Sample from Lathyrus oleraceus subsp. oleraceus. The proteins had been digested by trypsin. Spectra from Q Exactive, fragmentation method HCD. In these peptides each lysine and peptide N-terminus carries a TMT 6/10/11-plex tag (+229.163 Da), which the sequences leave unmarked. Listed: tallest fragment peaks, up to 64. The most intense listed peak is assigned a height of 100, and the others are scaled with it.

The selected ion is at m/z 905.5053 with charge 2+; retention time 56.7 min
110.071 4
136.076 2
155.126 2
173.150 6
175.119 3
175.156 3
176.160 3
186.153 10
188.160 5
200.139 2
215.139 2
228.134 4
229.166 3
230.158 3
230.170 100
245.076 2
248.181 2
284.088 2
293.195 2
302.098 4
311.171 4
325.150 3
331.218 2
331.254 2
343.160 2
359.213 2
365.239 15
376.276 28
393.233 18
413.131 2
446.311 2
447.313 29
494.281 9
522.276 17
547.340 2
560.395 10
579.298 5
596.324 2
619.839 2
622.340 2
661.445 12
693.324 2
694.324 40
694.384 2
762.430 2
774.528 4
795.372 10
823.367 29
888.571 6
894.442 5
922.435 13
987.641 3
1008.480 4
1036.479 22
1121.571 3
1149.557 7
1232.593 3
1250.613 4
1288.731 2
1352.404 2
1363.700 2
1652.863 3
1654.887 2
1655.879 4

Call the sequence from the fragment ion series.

The neutral mass is 1808.996 Da for the 2+ precursor at m/z 905.5053.

The y series goes from the C-terminus, and its starting value is water plus a proton (19.018):
y1 376.276: +357.258 = K(+229.16)
y2 447.313: +71.037 = A
y3 560.395: +113.082 = L/I
y4 661.445: +101.050 = T
y5 774.528: +113.083 = L/I
y6 888.571: +114.043 = N
y7 987.641: +99.070 = V
y(n) 1288.731: +301.090 = a gap, perhaps D + W
Final y -> MH+: 521.27 = a gap, perhaps E + Y, after taking off the terminal +229.16

Starting from a proton (1.007), the b series reads from the N-terminus:
b1 393.233: +392.226 = Y with the terminal +229.16
b2 522.276: +129.043 = E
b3 579.298: +57.022 = G
b4 694.324: +115.026 = D
b5 823.367: +129.043 = E
b6 922.435: +99.068 = V
b7 1036.479: +114.044 = N
b8 1149.557: +113.078 = L/I
b9 1250.613: +101.056 = T
b10 1363.700: +113.087 = L/I
The whole peptide (MH+ - H2O) lies 428.29 above the last b ion, matching a gap, perhaps A + K(+229.16)

Peptide match YEGDEVNLTIAK; calc. mass 1808.993 Da. The steps do not tell L from I, so the letters chosen there are not shown by the ladders.

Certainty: high, 99%
Peak annotations: imm Y at 136.076 | NL-28 internal at 200.139 | LT internal at 215.139 | NL internal at 228.134 | intact tag at 230.170 | DE internal at 245.076 | EGD-18 internal at 284.088 | EGD internal at 302.098 | EVN-18 internal at 325.150 | EVN internal at 343.160 | a1 at 365.239 | y1 at 376.276 | b1 at 393.233 | y2 at 447.313 | a2 at 494.281 | b2 at 522.276 | y3 at 560.395 | b3 at 579.298 | y4 at 661.445 | b4 at 694.324 | y5 at 774.528 | a5 at 795.372 | b5 at 823.367 | y6 at 888.571 | a6 at 894.442 | b6 at 922.435 | y7 at 987.641 | a7 at 1008.480 | b7 at 1036.479 | a8 at 1121.571 | b8 at 1149.557 | b9-18 at 1232.593 | b9 at 1250.613 | y10 at 1288.731 | b10 at 1363.700